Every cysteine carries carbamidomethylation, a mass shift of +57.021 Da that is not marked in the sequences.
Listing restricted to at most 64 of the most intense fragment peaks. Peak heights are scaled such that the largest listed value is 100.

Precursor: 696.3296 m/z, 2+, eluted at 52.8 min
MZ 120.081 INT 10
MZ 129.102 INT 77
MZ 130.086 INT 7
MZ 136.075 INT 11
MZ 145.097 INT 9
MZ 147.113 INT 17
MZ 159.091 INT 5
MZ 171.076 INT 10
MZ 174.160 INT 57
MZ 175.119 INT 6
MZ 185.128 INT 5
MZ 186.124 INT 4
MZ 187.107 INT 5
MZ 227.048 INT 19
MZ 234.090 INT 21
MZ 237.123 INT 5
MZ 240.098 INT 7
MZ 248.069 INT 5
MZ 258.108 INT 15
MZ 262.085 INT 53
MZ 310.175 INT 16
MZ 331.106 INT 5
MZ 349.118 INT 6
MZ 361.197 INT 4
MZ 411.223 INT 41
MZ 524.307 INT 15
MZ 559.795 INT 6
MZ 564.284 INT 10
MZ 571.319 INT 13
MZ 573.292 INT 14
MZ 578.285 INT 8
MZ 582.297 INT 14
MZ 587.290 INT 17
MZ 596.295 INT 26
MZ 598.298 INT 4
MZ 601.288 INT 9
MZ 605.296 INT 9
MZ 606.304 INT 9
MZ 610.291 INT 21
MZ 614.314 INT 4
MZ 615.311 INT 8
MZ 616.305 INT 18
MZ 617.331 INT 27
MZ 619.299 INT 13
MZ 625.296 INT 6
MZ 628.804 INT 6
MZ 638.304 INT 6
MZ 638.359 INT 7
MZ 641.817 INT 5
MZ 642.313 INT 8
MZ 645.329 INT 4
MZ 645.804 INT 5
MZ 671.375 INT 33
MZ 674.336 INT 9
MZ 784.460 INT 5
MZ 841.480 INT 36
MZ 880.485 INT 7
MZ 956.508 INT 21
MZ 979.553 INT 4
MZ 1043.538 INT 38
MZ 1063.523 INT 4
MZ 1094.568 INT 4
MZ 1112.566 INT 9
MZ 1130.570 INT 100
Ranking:
#1 TCSSN(deam)GIFITYK 99%
Modifications: deamidation on N5; Calculated mass: 1390.6439 Da; Explained intensity: 54%; Cleavages seen: 11 of 11; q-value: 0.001; Source protein: Agglutinin-like protein 3 (ALS3, Q59L12); Organism: Candida albicans; Observed mass: 1390.645 Da; Stretches of unproven order: none
Peak identities:
MZ 120.081 INT 10 <imm. F>
MZ 129.102 INT 77 <y1-H2O>
MZ 130.086 INT 7 <y1-NH3>
MZ 136.075 INT 11 <imm. Y>
MZ 145.097 INT 9 <?>
MZ 147.113 INT 17 <y1>
MZ 159.091 INT 5 <?>
MZ 171.076 INT 10 <?>
MZ 174.160 INT 57 <?>
MZ 175.119 INT 6 <?>
MZ 185.128 INT 5 <?>
MZ 186.124 INT 4 <?>
MZ 187.107 INT 5 <?>
MZ 227.048 INT 19 <?>
MZ 234.090 INT 21 <a2>
MZ 237.123 INT 5 <?>
MZ 240.098 INT 7 <?>
MZ 248.069 INT 5 <CS internal>
MZ 258.108 INT 15 <?>
MZ 262.085 INT 53 <b2>
MZ 310.175 INT 16 <y2>
MZ 331.106 INT 5 <b3-H2O>
MZ 349.118 INT 6 <b3>
MZ 361.197 INT 4 <?>
MZ 411.223 INT 41 <y3>
MZ 524.307 INT 15 <y4>
MZ 559.795 INT 6 <?>
MZ 564.284 INT 10 <?>
MZ 571.319 INT 13 <?>
MZ 573.292 INT 14 <?>
MZ 578.285 INT 8 <?>
MZ 582.297 INT 14 <?>
MZ 587.290 INT 17 <?>
MZ 596.295 INT 26 <?>
MZ 598.298 INT 4 <?>
MZ 601.288 INT 9 <?>
MZ 605.296 INT 9 <?>
MZ 606.304 INT 9 <?>
MZ 610.291 INT 21 <?>
MZ 614.314 INT 4 <?>
MZ 615.311 INT 8 <?>
MZ 616.305 INT 18 <?>
MZ 617.331 INT 27 <?>
MZ 619.299 INT 13 <?>
MZ 625.296 INT 6 <?>
MZ 628.804 INT 6 <?>
MZ 638.304 INT 6 <?>
MZ 638.359 INT 7 <?>
MZ 641.817 INT 5 <?>
MZ 642.313 INT 8 <?>
MZ 645.329 INT 4 <?>
MZ 645.804 INT 5 <y11(2+)>
MZ 671.375 INT 33 <y5>
MZ 674.336 INT 9 <?>
MZ 784.460 INT 5 <y6>
MZ 841.480 INT 36 <y7>
MZ 880.485 INT 7 <?>
MZ 956.508 INT 21 <y8>
MZ 979.553 INT 4 <?>
MZ 1043.538 INT 38 <y9>
MZ 1063.523 INT 4 <?>
MZ 1094.568 INT 4 <?>
MZ 1112.566 INT 9 <y10-H2O>
MZ 1130.570 INT 100 <y10>

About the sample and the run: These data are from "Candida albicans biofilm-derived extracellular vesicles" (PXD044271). The sample is from Candida albicans. The sample: strain: SC5314; material: biofilm-derived extracellular vesicles; medium: RPMI 1640 with HEPES; time: 48 h biofilm growth. Proteins were subjected to digestion with trypsin. Instrument for these spectra: Q Exactive HF.